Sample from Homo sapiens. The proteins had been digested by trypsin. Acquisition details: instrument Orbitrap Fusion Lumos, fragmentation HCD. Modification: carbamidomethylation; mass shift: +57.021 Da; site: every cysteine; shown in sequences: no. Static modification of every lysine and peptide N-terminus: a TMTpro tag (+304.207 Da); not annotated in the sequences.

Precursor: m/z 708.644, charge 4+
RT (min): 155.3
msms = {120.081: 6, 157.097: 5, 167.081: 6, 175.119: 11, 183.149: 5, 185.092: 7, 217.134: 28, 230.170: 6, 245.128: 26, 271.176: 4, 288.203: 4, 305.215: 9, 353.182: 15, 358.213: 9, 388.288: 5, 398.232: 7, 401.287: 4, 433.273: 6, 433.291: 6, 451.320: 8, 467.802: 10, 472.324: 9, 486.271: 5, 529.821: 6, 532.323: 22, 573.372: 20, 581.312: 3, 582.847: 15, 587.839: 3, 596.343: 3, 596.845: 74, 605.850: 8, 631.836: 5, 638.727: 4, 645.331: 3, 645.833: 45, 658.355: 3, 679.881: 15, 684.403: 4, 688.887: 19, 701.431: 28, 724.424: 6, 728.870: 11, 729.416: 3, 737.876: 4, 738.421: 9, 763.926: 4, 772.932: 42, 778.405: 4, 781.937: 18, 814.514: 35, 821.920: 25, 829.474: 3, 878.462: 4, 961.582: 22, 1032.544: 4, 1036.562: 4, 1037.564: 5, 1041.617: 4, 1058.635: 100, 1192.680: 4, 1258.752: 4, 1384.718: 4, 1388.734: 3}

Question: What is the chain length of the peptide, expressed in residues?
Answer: Peptide length = 19 residues.

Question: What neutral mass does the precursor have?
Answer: From (m/z − 1.00728) × 4 we get 2830.547 Da.

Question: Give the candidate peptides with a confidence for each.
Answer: QKS[+79.9663]EEPSVSIPFLQTALLR
Probability correct: 0.99
Lower-ranked matches: nothing close

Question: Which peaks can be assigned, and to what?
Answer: y1 at 175.119 | y2 at 288.203 | y3 at 401.287 | y4 at 472.324 | y5 at 573.372 | y6 at 701.431 | y7 at 814.514 | y8 at 961.582 | y9 at 1058.635 | y9^2 at 529.821 | y11 at 1258.752 | b1 at 433.273 | b2^2 at 433.291 | b4^2 at 581.312 | b5^2 at 645.833 | b7^2 at 737.876 | y2-NH3 at 271.176 | y6-NH3 at 684.403 | y9-NH3 at 1041.617 | b3-H3PO4^2 at 467.802 | b4-H3PO4^2 at 532.323 | b5-H3PO4 at 1192.680 | b5-H3PO4^2 at 596.845 | b7-H3PO4^2 at 688.887 | b7-H2O^2 at 728.870 | b8-H3PO4^2 at 738.421 | b8-H2O^2 at 778.405 | b9-H3PO4^2 at 781.937 | b9-H2O^2 at 821.920 | b10-H2O^2 at 878.462 | internal PS-CO at 157.097 | internal PS-H2O at 167.081 | internal PS at 185.092 | internal PF-CO at 217.134 | internal PF at 245.128 | internal IPF at 358.213 | internal PFLQ at 486.271 | internal PFLQTA at 658.355 | Imm-F at 120.081 | tag ion at 305.215